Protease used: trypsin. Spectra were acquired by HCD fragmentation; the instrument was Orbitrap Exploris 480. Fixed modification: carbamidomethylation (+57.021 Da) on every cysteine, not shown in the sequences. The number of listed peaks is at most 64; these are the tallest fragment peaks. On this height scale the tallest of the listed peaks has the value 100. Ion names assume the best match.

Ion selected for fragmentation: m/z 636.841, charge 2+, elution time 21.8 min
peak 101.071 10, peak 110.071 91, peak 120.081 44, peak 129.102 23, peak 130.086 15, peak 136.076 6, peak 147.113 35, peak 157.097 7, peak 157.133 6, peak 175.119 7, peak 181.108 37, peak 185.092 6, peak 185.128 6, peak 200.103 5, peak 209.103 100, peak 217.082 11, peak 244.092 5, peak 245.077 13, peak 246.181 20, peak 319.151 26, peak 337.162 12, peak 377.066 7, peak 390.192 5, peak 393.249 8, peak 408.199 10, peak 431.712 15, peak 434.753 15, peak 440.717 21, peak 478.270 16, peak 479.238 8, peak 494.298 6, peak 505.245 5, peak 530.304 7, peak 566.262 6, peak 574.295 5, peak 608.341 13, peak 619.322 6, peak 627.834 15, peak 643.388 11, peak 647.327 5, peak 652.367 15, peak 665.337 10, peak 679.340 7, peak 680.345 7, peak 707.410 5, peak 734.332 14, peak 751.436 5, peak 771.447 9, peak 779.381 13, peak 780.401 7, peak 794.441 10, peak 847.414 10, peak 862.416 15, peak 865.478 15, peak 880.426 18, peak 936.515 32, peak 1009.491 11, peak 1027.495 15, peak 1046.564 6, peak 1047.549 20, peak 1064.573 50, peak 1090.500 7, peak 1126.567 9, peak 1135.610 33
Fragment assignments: y(1) +K at 147.113; y(2) +V at 246.181; y(3) +F at 393.249; y(4) +T at 494.298; y(5) +N at 608.341; y(6) +V at 707.410; y(7) +S at 794.441; y(8) +A at 865.478; y(9) +A at 936.515; y(10) +Q at 1064.573; y(11) +A at 1135.610; b(2) +HA at 209.103; b(3) +Q at 337.162; b(4) +A at 408.199; b(5) +A at 479.238; b(7) +SV at 665.337; b(8) +N at 779.381; b(8)^2+ at 390.192; b(9) +T at 880.426; b(9)^2+ at 440.717; b(10) +F at 1027.495; b(11) +V at 1126.567; y(1)-H2O at 129.102; y(1)-NH3 at 130.086; y(10)-H2O at 1046.564; y(10)-NH3 at 1047.549; b(3)-H2O at 319.151; b(7)-H2O at 647.327; b(9)-H2O at 862.416; b(9)-H2O^2+ at 431.712; b(10)-H2O at 1009.491; b(10)-H2O^2+ at 505.245; a(2) at 181.108; precursor-H2O^2+ at 627.834; int(AQ) at 200.103; Q immonium at 101.071; H immonium at 110.071; F immonium at 120.081
Potential peptides:
1. HAQAASVNTFVK	99%
Theoretical neutral mass: 1271.6622 Da; Backbone bonds with an ion: 11 of 11; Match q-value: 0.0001; Precursor neutral mass: 1271.667 Da